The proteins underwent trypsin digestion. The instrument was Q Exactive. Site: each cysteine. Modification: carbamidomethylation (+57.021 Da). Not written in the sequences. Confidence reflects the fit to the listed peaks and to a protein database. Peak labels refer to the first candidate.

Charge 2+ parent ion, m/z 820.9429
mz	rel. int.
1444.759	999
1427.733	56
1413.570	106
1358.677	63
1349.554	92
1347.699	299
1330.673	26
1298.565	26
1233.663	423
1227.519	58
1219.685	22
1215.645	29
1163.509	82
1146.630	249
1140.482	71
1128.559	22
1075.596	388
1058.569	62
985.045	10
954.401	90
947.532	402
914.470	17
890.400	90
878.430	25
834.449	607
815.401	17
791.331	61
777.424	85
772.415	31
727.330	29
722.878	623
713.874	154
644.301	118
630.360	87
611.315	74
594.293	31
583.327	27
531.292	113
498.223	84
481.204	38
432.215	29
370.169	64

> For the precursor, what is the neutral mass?
Take the m/z, subtract 1.00728, multiply what remains by 2, and you get 1639.871 Da.

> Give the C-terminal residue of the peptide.
Arginine, i.e. R.

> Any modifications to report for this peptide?
Nope.

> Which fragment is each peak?
531.292  y5
611.315  internal PNSAQL
630.360  y6
713.874  y14-H2O^2
722.878  y14^2
772.415  y15^2
777.424  y7
834.449  y8
947.532  y9
1058.569  y10-NH3
1075.596  y10
1146.630  y11
1215.645  y12-H2O
1233.663  y12
1330.673  y13-NH3
1347.699  y13
1427.733  y14-NH3
1444.759  y14

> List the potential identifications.
PVPNSAQLGFVGEVAR, 99%